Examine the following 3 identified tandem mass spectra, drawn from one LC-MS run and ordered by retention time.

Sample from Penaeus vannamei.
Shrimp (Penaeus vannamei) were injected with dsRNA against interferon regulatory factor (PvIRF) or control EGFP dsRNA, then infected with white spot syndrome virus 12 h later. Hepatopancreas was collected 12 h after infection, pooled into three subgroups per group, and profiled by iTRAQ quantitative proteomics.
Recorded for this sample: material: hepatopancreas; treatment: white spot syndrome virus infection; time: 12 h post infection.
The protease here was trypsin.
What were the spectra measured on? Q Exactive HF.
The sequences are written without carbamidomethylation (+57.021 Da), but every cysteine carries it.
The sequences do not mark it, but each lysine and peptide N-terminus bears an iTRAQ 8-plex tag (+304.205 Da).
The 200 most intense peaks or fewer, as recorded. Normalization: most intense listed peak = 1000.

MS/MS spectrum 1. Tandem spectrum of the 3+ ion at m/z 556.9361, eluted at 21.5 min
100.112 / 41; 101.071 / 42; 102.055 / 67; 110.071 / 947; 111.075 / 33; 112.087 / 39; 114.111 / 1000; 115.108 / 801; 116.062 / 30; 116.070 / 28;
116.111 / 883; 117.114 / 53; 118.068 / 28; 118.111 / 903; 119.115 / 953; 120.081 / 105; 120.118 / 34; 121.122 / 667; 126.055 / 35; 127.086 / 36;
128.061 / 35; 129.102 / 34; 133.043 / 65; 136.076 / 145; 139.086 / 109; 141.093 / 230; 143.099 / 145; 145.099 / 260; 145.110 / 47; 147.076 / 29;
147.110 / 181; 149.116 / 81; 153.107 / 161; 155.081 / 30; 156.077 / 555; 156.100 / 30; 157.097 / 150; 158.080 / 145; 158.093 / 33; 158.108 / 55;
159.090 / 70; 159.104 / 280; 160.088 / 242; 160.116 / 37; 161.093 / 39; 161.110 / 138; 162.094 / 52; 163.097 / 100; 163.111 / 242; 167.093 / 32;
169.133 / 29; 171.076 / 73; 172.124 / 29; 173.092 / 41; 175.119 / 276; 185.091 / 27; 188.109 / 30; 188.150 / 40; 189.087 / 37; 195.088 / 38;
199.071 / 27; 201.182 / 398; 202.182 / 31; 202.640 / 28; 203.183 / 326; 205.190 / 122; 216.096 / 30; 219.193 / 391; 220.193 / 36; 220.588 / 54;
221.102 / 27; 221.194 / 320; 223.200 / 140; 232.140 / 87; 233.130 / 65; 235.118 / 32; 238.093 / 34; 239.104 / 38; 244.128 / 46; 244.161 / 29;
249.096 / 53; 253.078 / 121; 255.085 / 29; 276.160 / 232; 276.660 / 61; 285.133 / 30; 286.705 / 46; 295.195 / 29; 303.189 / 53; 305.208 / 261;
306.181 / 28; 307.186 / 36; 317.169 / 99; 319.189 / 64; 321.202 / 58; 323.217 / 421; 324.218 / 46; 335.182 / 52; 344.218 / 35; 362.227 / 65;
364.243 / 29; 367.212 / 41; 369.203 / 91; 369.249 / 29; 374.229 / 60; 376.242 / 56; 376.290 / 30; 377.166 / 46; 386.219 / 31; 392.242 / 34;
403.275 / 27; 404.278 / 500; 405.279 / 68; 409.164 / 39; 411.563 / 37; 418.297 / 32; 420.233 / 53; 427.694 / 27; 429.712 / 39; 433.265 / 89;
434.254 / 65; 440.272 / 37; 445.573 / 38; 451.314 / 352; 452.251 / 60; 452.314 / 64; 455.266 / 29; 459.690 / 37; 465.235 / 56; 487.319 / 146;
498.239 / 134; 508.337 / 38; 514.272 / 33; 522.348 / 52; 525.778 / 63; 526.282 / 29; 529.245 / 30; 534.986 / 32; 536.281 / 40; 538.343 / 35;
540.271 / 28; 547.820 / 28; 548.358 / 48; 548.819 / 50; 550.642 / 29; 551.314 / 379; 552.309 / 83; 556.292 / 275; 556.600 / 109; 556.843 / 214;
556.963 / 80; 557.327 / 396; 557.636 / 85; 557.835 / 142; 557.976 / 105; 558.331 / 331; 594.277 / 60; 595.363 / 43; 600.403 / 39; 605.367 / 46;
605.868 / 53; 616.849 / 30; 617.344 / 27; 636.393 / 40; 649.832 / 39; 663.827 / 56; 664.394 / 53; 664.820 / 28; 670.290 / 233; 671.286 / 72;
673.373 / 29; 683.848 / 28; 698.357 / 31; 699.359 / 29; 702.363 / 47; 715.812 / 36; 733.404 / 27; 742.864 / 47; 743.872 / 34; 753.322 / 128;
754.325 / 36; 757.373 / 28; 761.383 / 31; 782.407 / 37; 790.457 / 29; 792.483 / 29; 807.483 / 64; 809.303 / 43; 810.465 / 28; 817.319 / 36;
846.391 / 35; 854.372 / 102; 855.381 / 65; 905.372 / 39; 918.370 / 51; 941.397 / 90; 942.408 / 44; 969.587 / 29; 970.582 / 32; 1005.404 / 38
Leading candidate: VM[+15.9949]ISTM[+15.9949]GDEHGR, 0.99
Calculated monoisotopic mass: 1667.7914 Da; Stretches of unproven order: G7-D8
Matched peaks: tag reporter (114.111), tag reporter (119.115), imm H (110.071), tag reporter (118.111), tag reporter (116.111), tag reporter (115.108), tag reporter (121.122), b1 (404.278), b2 (551.314), y1 (175.119), y6 (670.290), b2-CH4SO (487.319), y4 (498.239), y7-CH4SO (753.322), y8-CH4SO (854.372), y3 (369.203), y9-CH4SO (941.397), y2 (232.140), b1 13C (405.279), imm E (102.055), y8-CH4SO 13C (855.381), tag reporter (117.114), b3 (664.394), y8 (918.370), y7-CH4SO²⁺ (377.166), y9-CH4SO 13C (942.408), y7²⁺ (409.164), b3-CH4SO (600.403), imm R-NH3 (112.087), y9 (1005.404), y8²⁺ (459.690), y7 (817.319), y7-CH4SO 13C (754.325), tag reporter (120.118), imm H 13C (111.075), y1-NH3 (158.093), a1 (376.290)

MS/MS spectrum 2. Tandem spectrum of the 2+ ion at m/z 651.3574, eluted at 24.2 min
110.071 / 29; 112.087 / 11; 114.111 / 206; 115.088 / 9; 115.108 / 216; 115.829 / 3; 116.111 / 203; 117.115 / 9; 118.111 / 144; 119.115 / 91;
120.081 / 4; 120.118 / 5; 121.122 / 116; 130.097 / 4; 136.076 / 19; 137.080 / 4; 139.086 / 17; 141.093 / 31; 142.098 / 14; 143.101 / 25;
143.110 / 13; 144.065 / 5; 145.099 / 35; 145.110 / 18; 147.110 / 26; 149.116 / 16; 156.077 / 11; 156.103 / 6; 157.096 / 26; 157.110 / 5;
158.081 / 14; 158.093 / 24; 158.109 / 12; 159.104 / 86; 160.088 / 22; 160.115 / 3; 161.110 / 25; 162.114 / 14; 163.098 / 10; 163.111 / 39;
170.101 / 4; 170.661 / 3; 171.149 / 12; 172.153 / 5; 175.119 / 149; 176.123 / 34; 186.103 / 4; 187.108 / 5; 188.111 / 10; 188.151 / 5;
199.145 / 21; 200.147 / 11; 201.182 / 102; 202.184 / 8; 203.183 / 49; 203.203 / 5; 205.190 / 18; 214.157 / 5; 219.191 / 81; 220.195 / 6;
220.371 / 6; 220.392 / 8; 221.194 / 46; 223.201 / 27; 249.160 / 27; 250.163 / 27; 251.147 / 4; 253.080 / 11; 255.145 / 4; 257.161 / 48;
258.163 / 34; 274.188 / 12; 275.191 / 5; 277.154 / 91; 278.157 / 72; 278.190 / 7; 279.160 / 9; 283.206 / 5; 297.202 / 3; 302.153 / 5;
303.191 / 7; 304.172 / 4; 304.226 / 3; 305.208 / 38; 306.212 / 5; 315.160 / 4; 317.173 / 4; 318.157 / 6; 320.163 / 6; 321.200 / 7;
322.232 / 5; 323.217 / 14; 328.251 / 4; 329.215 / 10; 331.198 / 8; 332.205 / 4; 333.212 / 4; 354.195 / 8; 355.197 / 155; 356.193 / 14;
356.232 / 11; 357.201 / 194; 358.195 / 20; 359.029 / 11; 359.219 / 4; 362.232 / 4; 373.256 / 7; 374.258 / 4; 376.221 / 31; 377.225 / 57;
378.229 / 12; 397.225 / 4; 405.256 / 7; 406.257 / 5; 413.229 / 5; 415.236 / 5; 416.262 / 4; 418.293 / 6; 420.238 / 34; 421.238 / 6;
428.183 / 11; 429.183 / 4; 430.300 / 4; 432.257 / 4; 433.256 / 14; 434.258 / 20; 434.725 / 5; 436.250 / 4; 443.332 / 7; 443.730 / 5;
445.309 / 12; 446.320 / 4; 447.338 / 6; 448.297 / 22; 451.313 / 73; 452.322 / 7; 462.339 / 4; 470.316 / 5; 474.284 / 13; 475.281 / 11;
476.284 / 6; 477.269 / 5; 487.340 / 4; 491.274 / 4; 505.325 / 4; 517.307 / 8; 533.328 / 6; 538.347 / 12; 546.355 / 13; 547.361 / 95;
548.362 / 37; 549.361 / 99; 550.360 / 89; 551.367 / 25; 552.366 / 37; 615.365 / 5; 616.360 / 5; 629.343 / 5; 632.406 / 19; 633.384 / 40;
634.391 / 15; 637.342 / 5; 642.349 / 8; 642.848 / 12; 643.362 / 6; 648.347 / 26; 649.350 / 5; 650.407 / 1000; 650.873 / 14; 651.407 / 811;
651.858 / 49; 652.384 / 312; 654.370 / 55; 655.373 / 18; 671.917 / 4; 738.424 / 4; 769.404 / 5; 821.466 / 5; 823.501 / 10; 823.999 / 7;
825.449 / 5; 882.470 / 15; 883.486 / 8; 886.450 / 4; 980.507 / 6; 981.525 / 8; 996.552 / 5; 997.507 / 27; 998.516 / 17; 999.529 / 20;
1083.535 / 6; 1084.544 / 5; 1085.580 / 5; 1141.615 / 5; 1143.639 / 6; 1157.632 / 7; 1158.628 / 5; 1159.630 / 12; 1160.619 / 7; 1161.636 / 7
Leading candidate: DLDHTLQR, 0.90
Calculated monoisotopic mass: 1300.7042 Da; Stretches of unproven order: none
Matched peaks: tag reporter (115.108), tag reporter (114.111), tag reporter (116.111), y1 (175.119), tag reporter (118.111), tag reporter (121.122), tag reporter (119.115), y5 (654.370), y1 13C (176.123), b1 (420.238), imm H (110.071), b3 (648.347), y1-NH3 (158.093), b6 (999.529), y5 13C (655.373), y7 (882.470), prec-NH3²⁺ (642.848), imm R-NH3 (112.087), tag reporter (117.115), y4 (517.307), prec-H2O²⁺ (642.349), b6-H2O (981.525), b1 13C (421.238), b2 (533.328), tag reporter (120.118), b5²⁺ (443.730), y6 (769.404), b5-H2O²⁺ (434.725), y1-H2O (157.110), y5-NH3 (637.342), b3 13C (649.350), a2 (505.325), y3 (416.262), b6-H2O²⁺ (491.274), b5 (886.450)

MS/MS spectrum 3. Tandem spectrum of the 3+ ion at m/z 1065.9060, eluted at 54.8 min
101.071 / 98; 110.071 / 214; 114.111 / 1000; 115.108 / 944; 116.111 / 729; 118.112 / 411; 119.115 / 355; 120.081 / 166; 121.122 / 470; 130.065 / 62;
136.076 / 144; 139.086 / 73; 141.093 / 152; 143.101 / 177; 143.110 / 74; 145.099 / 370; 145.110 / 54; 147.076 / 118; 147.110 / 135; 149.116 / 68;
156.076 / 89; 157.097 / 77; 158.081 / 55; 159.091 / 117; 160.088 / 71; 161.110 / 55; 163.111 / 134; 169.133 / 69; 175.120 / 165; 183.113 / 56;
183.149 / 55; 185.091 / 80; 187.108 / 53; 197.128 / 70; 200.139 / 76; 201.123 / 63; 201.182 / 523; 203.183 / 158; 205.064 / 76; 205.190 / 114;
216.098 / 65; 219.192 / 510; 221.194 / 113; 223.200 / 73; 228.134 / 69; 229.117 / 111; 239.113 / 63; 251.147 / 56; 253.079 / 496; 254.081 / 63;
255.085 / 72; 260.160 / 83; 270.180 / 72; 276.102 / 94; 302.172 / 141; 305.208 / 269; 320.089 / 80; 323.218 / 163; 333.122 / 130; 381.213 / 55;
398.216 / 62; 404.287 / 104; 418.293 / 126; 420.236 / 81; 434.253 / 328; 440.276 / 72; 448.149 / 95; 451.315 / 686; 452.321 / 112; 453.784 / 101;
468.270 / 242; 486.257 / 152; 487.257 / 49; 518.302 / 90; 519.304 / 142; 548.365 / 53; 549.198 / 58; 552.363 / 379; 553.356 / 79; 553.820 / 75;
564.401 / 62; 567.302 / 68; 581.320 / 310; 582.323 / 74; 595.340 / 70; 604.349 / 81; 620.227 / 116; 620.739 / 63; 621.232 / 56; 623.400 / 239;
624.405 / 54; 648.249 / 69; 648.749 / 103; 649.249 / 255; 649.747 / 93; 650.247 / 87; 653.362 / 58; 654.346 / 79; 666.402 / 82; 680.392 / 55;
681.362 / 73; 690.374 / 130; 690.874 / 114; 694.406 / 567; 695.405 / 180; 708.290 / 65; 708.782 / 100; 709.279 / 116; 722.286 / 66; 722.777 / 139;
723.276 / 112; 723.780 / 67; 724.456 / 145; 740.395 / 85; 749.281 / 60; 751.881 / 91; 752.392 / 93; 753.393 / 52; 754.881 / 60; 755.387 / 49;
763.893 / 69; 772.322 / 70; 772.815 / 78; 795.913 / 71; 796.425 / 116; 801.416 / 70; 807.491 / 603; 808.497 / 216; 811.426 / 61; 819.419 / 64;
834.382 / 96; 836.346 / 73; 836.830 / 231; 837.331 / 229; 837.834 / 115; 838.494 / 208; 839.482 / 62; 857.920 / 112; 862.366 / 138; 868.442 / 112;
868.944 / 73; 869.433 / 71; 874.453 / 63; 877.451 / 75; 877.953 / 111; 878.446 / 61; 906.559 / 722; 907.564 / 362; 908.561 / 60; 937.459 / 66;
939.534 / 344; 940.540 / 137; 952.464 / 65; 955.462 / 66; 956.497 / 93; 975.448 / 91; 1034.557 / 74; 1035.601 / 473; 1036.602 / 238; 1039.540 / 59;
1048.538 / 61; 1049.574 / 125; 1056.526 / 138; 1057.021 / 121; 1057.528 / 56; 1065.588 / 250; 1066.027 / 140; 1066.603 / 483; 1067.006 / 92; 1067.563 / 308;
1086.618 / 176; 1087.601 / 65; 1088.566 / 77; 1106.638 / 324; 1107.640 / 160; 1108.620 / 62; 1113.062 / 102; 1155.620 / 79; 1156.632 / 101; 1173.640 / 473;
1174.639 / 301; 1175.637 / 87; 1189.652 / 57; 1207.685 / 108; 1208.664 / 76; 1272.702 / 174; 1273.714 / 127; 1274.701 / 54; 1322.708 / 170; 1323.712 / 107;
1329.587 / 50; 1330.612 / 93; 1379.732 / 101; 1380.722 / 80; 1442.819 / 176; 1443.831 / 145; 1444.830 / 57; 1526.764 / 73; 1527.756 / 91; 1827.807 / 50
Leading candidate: EFILVEATDGM[+15.9949]QVGLVSFTNTATK, 0.99
Calculated monoisotopic mass: 3194.6994 Da; Stretches of unproven order: Q12-V13, G14-L15
Matched peaks: tag reporter (114.111), tag reporter (115.108), tag reporter (116.111), b5 (906.559), y1 (451.315), b4 (807.491), b3 (694.406), y8 (1173.640), b6 (1035.601), tag reporter (121.122), tag reporter (118.112), y2 (552.363), b5 13C (907.564), tag reporter (119.115), y6 (939.534), b1 (434.253), b7 (1106.638), b2 (581.320), y8 13C (1174.639), y3 (623.400), b6 13C (1036.602), b4 13C (808.497), y5 (838.494), b3 13C (695.405), y7 (1086.618), y11 (1442.819), y9 (1272.702), b9 (1322.708), b7 13C (1107.640), y4 (724.456), y11 13C (1443.831), y6 13C (940.540), int GM[+15.9949]Q (333.122), y9 13C (1273.714), y1 13C (452.321), int VE (229.117), b8 (1207.685), b9 13C (1323.712), y8-H2O 13C (1156.632), b10 (1379.732), imm Q (101.071), int DGM[+15.9949]Q (448.149), int M[+15.9949]Q (276.102), b11 13C (1527.756), y8 13C2 (1175.637), a3 (666.402), int DGM[+15.9949] (320.089), y8-H2O (1155.620), int VG (157.097), int GM[+15.9949] (205.064), int QV-CO (200.139), b2 13C (582.323), b11 (1526.764), int VGL (270.180), int QV (228.134), int TN (216.098), int VE-CO (201.123), b5 13C2 (908.561), y11 13C2 (1444.830), y3 13C (624.405), int VS (187.108)